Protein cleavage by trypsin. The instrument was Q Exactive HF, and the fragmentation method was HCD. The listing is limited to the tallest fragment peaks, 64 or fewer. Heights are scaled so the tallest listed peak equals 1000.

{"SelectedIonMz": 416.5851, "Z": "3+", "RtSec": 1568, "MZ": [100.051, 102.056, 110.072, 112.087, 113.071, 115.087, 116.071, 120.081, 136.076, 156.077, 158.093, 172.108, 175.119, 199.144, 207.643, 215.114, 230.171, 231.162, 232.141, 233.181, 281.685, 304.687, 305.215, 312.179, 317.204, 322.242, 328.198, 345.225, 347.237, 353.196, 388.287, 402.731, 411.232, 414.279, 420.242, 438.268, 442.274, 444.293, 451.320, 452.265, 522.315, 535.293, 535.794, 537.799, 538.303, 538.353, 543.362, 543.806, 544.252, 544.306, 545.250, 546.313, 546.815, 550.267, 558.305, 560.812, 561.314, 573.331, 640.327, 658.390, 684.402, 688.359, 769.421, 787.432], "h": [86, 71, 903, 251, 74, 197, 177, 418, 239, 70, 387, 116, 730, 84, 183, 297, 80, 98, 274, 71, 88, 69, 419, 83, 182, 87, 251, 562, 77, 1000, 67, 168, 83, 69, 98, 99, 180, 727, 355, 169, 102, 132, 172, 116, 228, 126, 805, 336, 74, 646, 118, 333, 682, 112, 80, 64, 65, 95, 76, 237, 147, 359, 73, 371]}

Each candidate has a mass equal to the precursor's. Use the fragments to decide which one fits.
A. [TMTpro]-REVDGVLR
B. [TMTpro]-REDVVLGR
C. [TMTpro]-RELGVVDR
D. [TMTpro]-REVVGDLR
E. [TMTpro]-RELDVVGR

The answer is B, [TMTpro]-REDVVLGR.

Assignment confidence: 99%
Annotated peaks:
* 353.196 = b(3)++
* 543.362 = y(5)
* 175.119 = y(1)
* 444.293 = y(4)
* 345.225 = y(3)
* 305.215 = whole tag
* 158.093 = y(1)-NH3
* 787.432 = y(7)
* 688.359 = b(3)-NH3
* 215.114 = y(2)-NH3
* 232.141 = y(2)
* 112.087 = immonium R-NH3
* 328.198 = y(3)-NH3
* 658.390 = y(6)
* 452.265 = b(5)++
* 402.731 = b(4)++
* 231.162 = b(1)++
* 573.331 = b(2)-NH3
* 199.144 = int(VV)
* 769.421 = y(7)-H2O
* 102.056 = immonium E